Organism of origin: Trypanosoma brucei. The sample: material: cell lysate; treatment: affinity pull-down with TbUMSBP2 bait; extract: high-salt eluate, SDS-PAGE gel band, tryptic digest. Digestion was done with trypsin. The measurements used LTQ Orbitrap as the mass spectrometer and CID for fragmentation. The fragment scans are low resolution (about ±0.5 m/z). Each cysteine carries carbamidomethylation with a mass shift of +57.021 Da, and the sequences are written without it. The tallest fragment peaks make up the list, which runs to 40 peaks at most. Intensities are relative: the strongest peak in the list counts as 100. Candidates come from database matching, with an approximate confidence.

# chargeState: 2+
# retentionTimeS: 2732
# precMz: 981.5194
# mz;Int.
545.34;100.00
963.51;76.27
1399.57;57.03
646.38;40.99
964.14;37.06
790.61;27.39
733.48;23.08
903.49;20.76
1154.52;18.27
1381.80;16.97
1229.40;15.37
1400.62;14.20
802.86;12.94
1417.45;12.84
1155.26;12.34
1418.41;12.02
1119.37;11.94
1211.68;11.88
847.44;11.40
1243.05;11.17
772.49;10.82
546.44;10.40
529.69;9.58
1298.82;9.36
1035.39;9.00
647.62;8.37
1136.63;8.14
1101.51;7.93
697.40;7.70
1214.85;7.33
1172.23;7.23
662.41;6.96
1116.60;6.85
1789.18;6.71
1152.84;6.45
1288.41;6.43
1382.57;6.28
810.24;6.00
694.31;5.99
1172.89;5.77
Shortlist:
- TTILDSVLDTIGSTPCIR [0.90]
PTMs: only the fixed ones
Elemental formula: C83H144N22O30S
Error: +5.2 ppm
Explained intensity: 54%
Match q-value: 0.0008
Precursor neutral mass: 1961.024 Da
Stretches of unproven order: T1-L8, D9-T10, P15-R18
Peak annotations: y(4) 545.34, y(4) M+1 546.44, y(5) 646.38, y(6) 733.48, y(7)-H2O 772.49, y(7) 790.61, y(8) 903.49, y(10)-H2O 1101.51, y(10) 1119.37, b(11)-H2O 1154.52, b(11) 1172.89, b(12)-H2O 1211.68, y(11)-H2O 1214.85, b(13)-H2O 1298.82, b(14)-H2O 1399.57, b(14)-H2O M+1 1400.62